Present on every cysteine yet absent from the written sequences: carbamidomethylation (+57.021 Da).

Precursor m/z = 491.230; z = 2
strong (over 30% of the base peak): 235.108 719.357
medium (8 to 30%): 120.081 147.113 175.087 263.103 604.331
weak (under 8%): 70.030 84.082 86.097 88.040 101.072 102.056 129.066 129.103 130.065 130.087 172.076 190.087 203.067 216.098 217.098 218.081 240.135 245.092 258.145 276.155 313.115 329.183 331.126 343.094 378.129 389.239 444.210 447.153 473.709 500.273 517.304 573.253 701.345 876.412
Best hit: DFDSQLEK - confident, 99%
Cleavages seen: 6 of 7
Precursor neutral mass: 980.445 Da
Order not shown by the fragments: D1-F2
Peak annotations:
147.113: y1
276.155: y2
389.239: y3
517.304: y4
604.331: y5
719.357: y6
263.103: b2
378.129: b3
129.103: y1-18
130.087: y1-17
258.145: y2-18
500.273: y4-17
701.345: y6-18
245.092: b2-18
447.153: b4-18
88.040: a1
235.108: a2
203.067: int. DS
216.098: int. SQ
313.115: int. DSQ-18
329.183: int. SQL
331.126: int. DSQ
444.210: int. DSQL
84.082: immonium K-17
86.097: immonium L/I
101.072: immonium Q
102.056: immonium E
120.081: immonium F

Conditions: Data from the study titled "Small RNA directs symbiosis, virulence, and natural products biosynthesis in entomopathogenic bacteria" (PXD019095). The sample material stems from Photorhabdus laumondii. Cleavage enzyme: trypsin. These spectra were measured on Q Exactive.